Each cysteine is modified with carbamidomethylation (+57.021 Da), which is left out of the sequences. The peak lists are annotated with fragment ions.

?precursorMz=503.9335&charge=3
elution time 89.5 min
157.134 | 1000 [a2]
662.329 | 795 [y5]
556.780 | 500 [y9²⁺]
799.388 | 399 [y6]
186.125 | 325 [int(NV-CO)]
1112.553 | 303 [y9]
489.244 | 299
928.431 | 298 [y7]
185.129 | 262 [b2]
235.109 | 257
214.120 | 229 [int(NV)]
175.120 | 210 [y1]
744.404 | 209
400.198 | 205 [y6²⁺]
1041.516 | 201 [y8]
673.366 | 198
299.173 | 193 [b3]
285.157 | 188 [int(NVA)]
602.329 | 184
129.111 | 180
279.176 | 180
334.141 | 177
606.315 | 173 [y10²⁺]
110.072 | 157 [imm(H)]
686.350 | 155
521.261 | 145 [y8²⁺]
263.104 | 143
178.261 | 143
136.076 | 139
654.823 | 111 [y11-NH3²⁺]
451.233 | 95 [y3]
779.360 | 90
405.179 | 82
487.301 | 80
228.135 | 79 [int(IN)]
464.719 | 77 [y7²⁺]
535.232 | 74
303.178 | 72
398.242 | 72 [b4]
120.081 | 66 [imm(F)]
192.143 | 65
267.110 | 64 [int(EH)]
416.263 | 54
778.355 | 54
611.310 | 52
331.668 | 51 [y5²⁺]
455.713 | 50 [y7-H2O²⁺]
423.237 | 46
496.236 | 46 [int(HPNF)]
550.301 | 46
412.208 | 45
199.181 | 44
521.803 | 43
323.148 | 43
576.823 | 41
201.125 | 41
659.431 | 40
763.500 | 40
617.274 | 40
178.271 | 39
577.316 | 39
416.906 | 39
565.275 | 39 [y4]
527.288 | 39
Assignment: AINVALEHPNFER
Conf.: very high
PTMs: none
Molecular formula: C67H104N20O20
Intensity explained: 64%
Backbone bonds with an ion: 10 of 12
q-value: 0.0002
Protein: Probable deacetylase protein (RHE_CH00917, Q2KBQ8)
Residues whose order the peaks leave open: A1-I2, F11-E12
Another precursor seems to contribute: DFAALGEAGR, charge 2, m/z 503.75; its peaks: b2 263.104, y3 303.178, b3 334.141, b4 405.179, y5 489.244, y6 602.329, y7 673.366, y8 744.404

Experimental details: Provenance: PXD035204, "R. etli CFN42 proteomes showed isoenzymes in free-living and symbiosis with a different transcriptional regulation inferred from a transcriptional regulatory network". This sample is of Rhizobium etli CFN 42 origin. Cells lysed in urea/CHAPS, reduced, alkylated with IAA, ethanol-precipitated, lysines chemically acetylated, trypsin-digested, SDC removed; nano-LC-MS/MS on Orbitrap, MaxQuant label-free identification. Sample conditions: strain: CFN42; material: bacteroids from root nodules; setting: symbiosis with Phaseolus vulgaris; time: 18 days post-inoculation. The peptides come from proteins digested with trypsin. MS/MS on LTQ, fragmentation by HCD.